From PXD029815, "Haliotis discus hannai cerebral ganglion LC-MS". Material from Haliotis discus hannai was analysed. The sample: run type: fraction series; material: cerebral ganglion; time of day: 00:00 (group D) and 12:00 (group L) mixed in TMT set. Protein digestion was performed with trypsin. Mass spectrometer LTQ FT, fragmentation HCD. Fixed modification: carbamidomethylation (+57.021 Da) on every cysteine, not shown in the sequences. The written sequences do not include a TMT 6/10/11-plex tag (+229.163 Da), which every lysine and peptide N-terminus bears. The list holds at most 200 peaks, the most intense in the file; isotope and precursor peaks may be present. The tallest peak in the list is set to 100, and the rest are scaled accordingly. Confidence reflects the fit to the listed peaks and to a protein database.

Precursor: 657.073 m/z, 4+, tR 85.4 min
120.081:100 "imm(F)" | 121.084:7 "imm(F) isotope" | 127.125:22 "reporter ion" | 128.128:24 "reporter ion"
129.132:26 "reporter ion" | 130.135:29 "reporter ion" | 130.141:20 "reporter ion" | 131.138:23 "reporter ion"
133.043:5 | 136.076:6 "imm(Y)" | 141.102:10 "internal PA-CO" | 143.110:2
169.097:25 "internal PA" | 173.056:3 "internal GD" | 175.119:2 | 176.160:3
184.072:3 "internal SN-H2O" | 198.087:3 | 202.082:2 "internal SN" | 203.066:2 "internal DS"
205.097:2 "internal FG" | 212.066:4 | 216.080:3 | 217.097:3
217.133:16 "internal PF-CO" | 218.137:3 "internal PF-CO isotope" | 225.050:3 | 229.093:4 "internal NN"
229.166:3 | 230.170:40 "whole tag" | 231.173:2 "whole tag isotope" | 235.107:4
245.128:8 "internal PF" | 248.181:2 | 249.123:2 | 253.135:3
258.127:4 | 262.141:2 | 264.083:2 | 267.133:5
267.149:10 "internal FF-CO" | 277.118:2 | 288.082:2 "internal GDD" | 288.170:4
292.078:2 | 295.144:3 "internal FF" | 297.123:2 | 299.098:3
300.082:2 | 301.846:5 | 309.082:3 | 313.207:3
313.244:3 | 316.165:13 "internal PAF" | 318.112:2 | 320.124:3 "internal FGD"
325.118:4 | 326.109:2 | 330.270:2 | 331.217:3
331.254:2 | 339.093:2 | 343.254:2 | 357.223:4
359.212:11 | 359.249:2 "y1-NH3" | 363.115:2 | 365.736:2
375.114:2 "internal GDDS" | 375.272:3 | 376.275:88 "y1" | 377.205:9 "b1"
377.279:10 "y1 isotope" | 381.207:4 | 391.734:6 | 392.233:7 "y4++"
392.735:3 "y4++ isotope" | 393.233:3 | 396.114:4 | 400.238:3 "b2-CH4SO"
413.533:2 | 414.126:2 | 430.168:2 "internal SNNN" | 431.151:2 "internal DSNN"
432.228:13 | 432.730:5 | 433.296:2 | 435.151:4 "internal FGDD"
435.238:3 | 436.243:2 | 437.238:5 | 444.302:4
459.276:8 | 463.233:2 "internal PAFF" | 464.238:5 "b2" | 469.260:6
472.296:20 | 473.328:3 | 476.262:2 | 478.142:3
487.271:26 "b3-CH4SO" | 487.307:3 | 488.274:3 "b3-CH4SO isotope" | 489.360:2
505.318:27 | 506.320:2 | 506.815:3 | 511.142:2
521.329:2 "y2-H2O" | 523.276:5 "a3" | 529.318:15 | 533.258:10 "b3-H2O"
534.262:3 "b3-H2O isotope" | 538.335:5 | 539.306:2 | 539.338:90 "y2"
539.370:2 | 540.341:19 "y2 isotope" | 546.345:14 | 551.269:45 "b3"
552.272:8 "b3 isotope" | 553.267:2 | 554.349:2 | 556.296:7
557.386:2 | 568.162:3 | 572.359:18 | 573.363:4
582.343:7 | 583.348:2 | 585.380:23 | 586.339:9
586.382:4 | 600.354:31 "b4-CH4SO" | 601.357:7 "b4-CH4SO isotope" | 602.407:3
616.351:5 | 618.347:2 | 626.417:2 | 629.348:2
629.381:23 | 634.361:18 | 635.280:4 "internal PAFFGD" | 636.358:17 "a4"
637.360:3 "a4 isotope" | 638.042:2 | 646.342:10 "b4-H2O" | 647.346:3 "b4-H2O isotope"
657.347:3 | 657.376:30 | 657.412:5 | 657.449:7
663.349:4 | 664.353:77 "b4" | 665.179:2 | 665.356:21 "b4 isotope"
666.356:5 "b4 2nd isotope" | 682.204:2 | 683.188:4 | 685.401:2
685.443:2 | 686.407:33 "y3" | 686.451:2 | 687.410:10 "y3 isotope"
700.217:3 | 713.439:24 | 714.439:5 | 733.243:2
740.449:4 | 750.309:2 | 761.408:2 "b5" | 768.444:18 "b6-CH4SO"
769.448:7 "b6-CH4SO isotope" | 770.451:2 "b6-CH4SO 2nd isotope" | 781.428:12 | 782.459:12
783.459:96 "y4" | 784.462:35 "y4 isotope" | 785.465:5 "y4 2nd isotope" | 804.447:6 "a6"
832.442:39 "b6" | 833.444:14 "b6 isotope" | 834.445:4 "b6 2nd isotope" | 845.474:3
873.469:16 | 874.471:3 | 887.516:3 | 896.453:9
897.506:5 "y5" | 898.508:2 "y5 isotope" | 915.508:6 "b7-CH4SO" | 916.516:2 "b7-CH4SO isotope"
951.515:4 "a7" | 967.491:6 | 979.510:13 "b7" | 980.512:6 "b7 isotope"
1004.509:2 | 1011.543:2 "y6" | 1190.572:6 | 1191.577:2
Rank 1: M(+15.99)SSIPAFFGDDSNNNPFYK
Posterior probability: 99%
Mods: oxidation on M1
Formula: C113[13C]8H175N25[15N]2O36S
Theoretical neutral mass: 2624.2623 Da
Explained intensity: 67%
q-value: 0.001
Source protein: Hemocyanin type 1 (A0A7R6RYX0)
Residues: 3026-3044
Precursor neutral mass: 2624.263 Da
Residues the ladder does not order: F8-N13